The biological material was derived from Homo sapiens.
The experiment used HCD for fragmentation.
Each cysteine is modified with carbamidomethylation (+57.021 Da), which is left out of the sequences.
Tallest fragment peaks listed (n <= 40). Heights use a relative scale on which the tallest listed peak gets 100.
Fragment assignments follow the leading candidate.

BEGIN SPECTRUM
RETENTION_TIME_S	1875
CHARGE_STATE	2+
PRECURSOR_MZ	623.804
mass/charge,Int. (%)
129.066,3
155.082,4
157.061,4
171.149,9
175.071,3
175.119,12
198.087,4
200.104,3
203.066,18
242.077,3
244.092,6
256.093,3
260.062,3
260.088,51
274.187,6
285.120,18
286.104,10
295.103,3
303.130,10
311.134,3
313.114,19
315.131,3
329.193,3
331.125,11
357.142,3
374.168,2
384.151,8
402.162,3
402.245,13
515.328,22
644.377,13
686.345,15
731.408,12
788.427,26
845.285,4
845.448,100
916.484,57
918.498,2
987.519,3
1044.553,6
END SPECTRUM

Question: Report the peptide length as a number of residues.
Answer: Peptide length = 13 residues.

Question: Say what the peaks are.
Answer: 175.119 y1, 274.187 y2, 402.245 y3, 515.328 y4, 644.377 y5, 731.408 y6, 788.427 y7, 845.448 y8, 916.484 y9, 987.519 y10, 1044.553 y11, 203.066 b2, 260.088 b3, 331.125 b4, 402.162 b5, 242.077 b3-H2O, 313.114 b4-H2O, 384.151 b5-H2O, 175.071 a2, 303.130 a4, 374.168 a5, 129.066 int. GA, 200.104 int. GAA, 244.092 int. DGA, 315.131 int. DGAA

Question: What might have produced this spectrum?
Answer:
1) SDGAAGGSEIQVR, probability 99%

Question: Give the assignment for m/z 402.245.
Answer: The annotation at m/z 402.245 is y3, which stands for the last 3 residues (QVR), charge 1+.